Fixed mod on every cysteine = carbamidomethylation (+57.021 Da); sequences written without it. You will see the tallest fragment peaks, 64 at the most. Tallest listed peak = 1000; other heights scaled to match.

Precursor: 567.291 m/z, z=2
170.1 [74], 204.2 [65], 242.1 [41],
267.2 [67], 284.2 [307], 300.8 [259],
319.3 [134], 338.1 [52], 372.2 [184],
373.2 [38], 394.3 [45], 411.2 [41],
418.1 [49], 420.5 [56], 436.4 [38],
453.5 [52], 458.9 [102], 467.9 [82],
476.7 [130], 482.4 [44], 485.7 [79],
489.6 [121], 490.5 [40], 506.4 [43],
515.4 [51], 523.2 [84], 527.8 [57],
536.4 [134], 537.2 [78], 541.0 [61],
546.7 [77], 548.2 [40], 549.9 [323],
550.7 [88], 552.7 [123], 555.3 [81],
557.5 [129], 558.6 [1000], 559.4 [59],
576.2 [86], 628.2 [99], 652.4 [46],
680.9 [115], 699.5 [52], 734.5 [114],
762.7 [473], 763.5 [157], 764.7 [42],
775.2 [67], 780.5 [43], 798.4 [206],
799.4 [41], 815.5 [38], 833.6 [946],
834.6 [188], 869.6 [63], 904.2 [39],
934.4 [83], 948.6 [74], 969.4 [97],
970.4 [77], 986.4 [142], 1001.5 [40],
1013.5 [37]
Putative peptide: WNAWSAVATK [almost certain, 99%]
Chemical formula: C53H76N14O14
Monoisotopic mass: 1132.5665 Da
Share of listed intensity explained: 54%
Cleavages seen: 5 of 9
Protein: ACB domain-containing protein (M408DRAFT_82702, A0A0C2W0F3)
Protein positions: 59-68
Organism: Serendipita vermifera
Residues the ladder does not order: W1-N2, A6-V7, A8-K10
Peak labels: 284.2 -> b2-NH3+ | 319.3 -> y3+ | 372.2 -> b3+ | 373.2 -> b3+ iso1 | 489.6 -> y5+ | 490.5 -> y5+ iso1 | 558.6 -> precursor-H2O++ | 576.2 -> y6+ | 628.2 -> b5-NH3+ | 699.5 -> b6-NH3+ | 762.7 -> y7+ | 763.5 -> y7+ iso1 | 798.4 -> b7-NH3+ | 799.4 -> b7-NH3+ iso1 | 833.6 -> y8+ | 834.6 -> y8+ iso1 | 869.6 -> b8-NH3+ | 969.4 -> b9-H2O+

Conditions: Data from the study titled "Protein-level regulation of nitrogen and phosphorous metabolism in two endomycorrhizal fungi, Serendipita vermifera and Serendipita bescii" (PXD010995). This sample is of Serendipita vermifera MAFF 305830 origin. Conditions of this sample: method: 2D LC-MS/MS, LTQ Orbitrap. Digested with trypsin. MS2 resolution: low (0.5 m/z tolerance).